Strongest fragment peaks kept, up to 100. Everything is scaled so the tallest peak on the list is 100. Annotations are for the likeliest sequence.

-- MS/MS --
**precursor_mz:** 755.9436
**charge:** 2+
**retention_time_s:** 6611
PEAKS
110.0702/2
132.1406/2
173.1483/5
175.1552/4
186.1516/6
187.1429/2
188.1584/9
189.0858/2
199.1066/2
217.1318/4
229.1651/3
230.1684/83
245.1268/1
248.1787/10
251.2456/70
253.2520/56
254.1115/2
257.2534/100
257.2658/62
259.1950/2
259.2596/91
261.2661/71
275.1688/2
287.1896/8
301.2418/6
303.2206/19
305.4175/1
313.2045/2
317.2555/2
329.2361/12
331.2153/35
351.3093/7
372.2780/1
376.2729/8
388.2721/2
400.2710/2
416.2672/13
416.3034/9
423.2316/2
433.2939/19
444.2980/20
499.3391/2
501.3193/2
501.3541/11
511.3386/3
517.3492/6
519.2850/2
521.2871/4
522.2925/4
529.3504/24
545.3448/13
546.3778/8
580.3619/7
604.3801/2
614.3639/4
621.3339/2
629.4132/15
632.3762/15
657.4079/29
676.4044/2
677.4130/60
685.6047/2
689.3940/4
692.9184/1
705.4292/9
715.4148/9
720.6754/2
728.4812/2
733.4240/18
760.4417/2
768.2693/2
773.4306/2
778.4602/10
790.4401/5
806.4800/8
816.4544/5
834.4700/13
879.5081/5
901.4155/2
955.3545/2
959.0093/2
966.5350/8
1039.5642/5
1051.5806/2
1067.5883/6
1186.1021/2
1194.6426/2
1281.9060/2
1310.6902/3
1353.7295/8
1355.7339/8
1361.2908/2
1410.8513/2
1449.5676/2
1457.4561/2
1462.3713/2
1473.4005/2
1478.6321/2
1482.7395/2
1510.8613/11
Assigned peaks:
mz,ion
376.27,y1
433.29,y2
580.36,y3
677.41,y4
778.46,y5
879.51,y6
966.54,y7
1067.59,y8
331.22,b1
444.30,b2
545.34,b3
632.38,b4
733.42,b5
834.47,b6
416.27,y2-NH3
614.36,b4-H2O
715.41,b5-H2O
816.45,b6-H2O
303.22,a1
416.30,a2
517.35,a3
604.38,a4
705.43,a5
806.48,a6
230.17,intact tag
Assignment: (+229.16)-TLTSTTPFGK(+229.16)
Est. probability: 0.99
Not ruled out: -
Modified residues: a TMT 6/10/11-plex tag on the N-terminus and a TMT 6/10/11-plex tag on K10
Calculated monoisotopic mass: 1509.8808 Da
Bond coverage: 9 of 9
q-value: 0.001
Measured neutral mass: 1509.873 Da
Termini: one end was not made by the enzyme
Order not fixed by the main ion series: none

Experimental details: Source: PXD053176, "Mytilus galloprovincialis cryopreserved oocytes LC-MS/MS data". The sample under study is from Mytilus galloprovincialis. Sample conditions: material: oocytes; multiplexed conditions: seawater control, DMSO 1.5 M, ethylene glycol 1.5 M, each cryoprotectant with flash freezing or monitored slow freezing; fraction: 7. The protein sample was treated with trypsin for digestion. The mass spectrometer was LTQ Orbitrap Elite.